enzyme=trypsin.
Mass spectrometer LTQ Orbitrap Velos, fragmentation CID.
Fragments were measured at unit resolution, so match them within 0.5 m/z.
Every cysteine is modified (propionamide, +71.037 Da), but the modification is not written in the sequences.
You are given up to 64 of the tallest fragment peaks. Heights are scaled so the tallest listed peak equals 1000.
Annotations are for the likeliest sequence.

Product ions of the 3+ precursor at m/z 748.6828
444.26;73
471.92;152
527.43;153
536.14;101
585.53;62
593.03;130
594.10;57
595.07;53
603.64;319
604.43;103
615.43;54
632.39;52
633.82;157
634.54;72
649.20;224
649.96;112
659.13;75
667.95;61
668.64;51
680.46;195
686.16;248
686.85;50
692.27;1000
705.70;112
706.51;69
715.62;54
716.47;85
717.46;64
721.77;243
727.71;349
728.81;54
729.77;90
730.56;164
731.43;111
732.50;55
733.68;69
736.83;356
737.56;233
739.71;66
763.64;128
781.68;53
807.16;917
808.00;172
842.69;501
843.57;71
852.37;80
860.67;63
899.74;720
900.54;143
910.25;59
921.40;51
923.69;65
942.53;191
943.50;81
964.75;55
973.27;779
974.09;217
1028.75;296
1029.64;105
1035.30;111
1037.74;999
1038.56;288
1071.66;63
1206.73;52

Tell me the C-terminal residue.
Arginine, i.e. R.

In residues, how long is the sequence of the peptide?
A total of 19 residues.

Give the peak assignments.
mz,ion
659.13,y5
942.53,y7
471.92,y7++
1071.66,y8
536.14,y8++
593.03,y9++
705.70,y11++
763.64,y12++
807.16,y13++
842.69,y14++
899.74,y15++
973.27,y16++
1037.74,y17++
692.27,y17+++
729.77,y18+++
632.39,b6
1035.30,b18++
649.20,y10++ or y16+++
943.50,y7 M+1

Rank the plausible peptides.
GIEM[Oxidation]NASDILIEPWEHSMR (high, 99%)

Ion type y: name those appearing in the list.
y5, y7, y8, y9, y11, y12, y13, y14, y15, y16, y17 and y18.

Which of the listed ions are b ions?
b6 and b18.

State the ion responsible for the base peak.
m/z 692.27, ion y17+++, the last 17 residues (EMNASDILIEPWEHSMR), charge 3+.

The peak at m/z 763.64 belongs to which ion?
m/z 763.64 is y12++: the last 12 residues (DILIEPWEHSMR), charge 2+.